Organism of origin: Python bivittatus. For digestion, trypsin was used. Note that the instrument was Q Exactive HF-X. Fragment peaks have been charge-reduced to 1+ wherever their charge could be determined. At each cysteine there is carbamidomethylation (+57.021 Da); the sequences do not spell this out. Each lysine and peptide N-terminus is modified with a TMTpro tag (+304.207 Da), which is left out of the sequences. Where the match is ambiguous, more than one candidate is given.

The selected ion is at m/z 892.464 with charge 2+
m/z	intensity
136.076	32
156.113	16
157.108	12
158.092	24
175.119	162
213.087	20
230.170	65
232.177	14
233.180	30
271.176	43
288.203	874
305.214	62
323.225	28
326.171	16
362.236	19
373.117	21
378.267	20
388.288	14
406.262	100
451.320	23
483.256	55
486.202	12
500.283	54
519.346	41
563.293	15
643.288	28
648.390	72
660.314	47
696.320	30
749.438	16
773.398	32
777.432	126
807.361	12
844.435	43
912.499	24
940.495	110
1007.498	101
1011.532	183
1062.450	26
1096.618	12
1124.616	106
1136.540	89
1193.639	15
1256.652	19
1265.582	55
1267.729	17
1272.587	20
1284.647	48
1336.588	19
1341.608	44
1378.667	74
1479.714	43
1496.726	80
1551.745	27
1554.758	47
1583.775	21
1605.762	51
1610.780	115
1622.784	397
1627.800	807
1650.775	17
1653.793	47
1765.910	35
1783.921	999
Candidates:
  TLEEYAICPDLR	99%
PTMs: only the fixed ones | Elemental formula: C72[13C]7H127N17[15N]2O25S | Theoretical neutral mass: 1782.9147 Da | Explained intensity: 65% | Bonds covered: 10 of 11 | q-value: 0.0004 | From protein: Phosphoglucomutase-like protein 5 (PGM5, A0A9F2WHC1) | Measured neutral mass: 1782.913 Da | Order not fixed by the main ion series: P9-D10
Peak identities:
- 1783.921: precursor
- 288.203: y2
- 1011.532: b6
- 175.119: y1
- 777.432: b4
- 940.495: b5
- 1124.616: b7
- 1007.498: y8
- 406.262: b1
- 1136.540: y9
- 1496.726: b10
- 1378.667: y11
- 648.390: b3
- 305.214: cleaved tag
- 483.256: y4-NH3
- 1265.582: y10
- 500.283: y4
- 1284.647: b8
- 660.314: y5
- 271.176: y2-NH3
- 844.435: y7
- 519.346: b2
- 136.076: Imm-Y
- 773.398: y6
- 643.288: y5-NH3
- 158.092: y1-NH3
- 912.499: a5
- 373.117: CPD internal
- 213.087: PD internal
- 378.267: a1
- 1256.652: a8
- 326.171: PDL internal
- 749.438: a4
- 486.202: ICPD internal
- 1096.618: a7
- 157.108: y1-H2O